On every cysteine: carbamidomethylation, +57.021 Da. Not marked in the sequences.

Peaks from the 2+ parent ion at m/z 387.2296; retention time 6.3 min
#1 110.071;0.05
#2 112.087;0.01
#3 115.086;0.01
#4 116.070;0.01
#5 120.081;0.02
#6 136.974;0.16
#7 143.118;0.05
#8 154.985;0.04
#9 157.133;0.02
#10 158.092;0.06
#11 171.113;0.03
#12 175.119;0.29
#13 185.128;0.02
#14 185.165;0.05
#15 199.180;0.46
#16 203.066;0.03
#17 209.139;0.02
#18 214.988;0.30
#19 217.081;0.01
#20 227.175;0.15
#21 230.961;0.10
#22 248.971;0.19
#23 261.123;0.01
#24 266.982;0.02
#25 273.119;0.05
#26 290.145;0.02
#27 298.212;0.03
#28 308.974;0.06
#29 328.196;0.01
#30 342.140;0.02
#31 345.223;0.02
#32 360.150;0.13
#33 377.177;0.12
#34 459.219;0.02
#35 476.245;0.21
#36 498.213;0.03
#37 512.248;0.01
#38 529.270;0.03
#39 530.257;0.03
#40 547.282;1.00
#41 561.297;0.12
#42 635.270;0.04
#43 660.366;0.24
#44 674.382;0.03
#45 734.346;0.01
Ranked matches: {"LLAVSDR": 0.99}
Modified residues: none | Chemical formula: C33H60N10O11 | Precursor mass error: +0.4 ppm | Share of listed intensity explained: 69% | Bonds covered: 6 of 6 | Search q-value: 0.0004 | Precursor neutral mass: 772.445 Da | Order not fixed by the main ion series: none
Peak assignments:
175.119: y(1)
290.145: y(2)
377.177: y(3)
476.245: y(4)
547.282: y(5)
660.366: y(6)
227.175: b(2)
298.212: b(3)
158.092: y(1)-NH3
273.119: y(2)-NH3
360.150: y(3)-NH3
459.219: y(4)-NH3
529.270: y(5)-H2O
530.257: y(5)-NH3
199.180: a(2)
143.118: internal AV-CO
157.133: internal LA-CO
171.113: internal AV
185.128: internal LA
203.066: internal SD
112.087: imm(R-NH3)

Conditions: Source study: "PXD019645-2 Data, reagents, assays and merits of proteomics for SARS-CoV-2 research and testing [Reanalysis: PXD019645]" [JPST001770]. Protein cleavage by trypsin. Note that the instrument was Orbitrap Fusion Lumos.